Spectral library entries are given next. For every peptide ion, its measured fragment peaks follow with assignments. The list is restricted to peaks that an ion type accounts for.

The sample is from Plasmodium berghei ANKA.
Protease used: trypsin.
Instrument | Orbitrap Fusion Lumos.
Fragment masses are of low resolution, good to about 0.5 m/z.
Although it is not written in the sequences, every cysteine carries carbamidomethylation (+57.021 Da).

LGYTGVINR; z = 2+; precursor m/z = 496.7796
136.1 <100> = imm Y
143.1 <14> = a(2)
157.1 <11> = y(1)-H2O
171.1 <20> = b(2)
175.1 <16> = y(1)
289.1 <13> = y(2)
334.1 <15> = b(3)
385.1 <10> = y(3)-NH3
402.3 <27> = y(3)
487.9 <12> = p-H2O++
558.2 <51> = y(5)
559.2 <17> = y(5) isotope
659.2 <64> = y(6)
660.2 <18> = y(6) isotope
822.3 <18> = y(7)
879.3 <44> = y(8)
880.3 <18> = y(8) isotope
Reliability: 0.99

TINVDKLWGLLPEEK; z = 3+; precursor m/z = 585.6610
147.2 <10> = y(1)
159.1 <18> = imm W
187.2 <100> = a(2)
197.1 <9> = b(2)-H2O
215.1 <18> = b(2)
258.1 <10> = y(2)-H2O
276.2 <11> = y(2)
329.2 <10> = b(3)
405.2 <9> = y(3)
484.2 <12> = y(4)-H2O
502.1 <42> = y(4)
503.2 <13> = y(4) isotope
525.2 <12> = b(5)-H2O
543.0 <11> = y(9)++ or b(5)
615.2 <13> = y(5)
770.8 <23> = y(13)++
785.3 <20> = y(7)
786.4 <10> = y(7) isotope
971.3 <29> = y(8)
1084.4 <19> = y(9)
1327.5 <8> = y(11)
Reliability: 0.99

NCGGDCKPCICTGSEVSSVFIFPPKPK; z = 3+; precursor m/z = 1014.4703
244.2 <19> = y(2)
275.1 <21> = b(2)
357.1 <6> = y(6)++
371.1 <8> = b(4)-H2O
389.1 <6> = b(4)
469.2 <10> = y(4)
504.0 <7> = b(5)
566.2 <100> = y(5)
567.3 <43> = y(5) isotope
713.3 <23> = y(6)
792.1 <9> = b(7)
826.4 <13> = y(7)
973.4 <23> = y(8)
1021.3 <6> = a(9)
1049.2 <8> = b(9)
1072.4 <7> = y(9)
1159.5 <11> = y(10)
1162.2 <13> = b(10)
1163.3 <10> = b(10) isotope
1246.5 <23> = y(11)
1345.6 <11> = y(12)
1346.6 <10> = y(12) isotope
1384.6 <7> = y(25)++
Reliability: 0.99

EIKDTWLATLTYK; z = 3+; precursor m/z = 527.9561
136.1 <10> = imm Y
147.2 <18> = y(1)
159.1 <45> = imm W
215.1 <22> = a(2)
310.1 <34> = y(2)
353.1 <8> = b(3)-H2O
378.3 <11> = b(6)-H2O++
387.1 <10> = b(6)++
411.2 <42> = y(3)
412.4 <11> = y(3) isotope
468.2 <23> = b(4)-H2O
486.1 <9> = b(4)
524.2 <24> = y(4)
525.2 <10> = y(4) isotope
569.2 <18> = b(5)-H2O
587.2 <9> = b(5)
625.3 <48> = y(5)
626.2 <18> = y(5) isotope
696.3 <100> = y(6)
697.2 <33> = y(6) isotope
773.2 <26> = b(6)
774.2 <10> = b(6) isotope
809.3 <30> = y(7)
810.3 <14> = y(7) isotope
Reliability: 0.99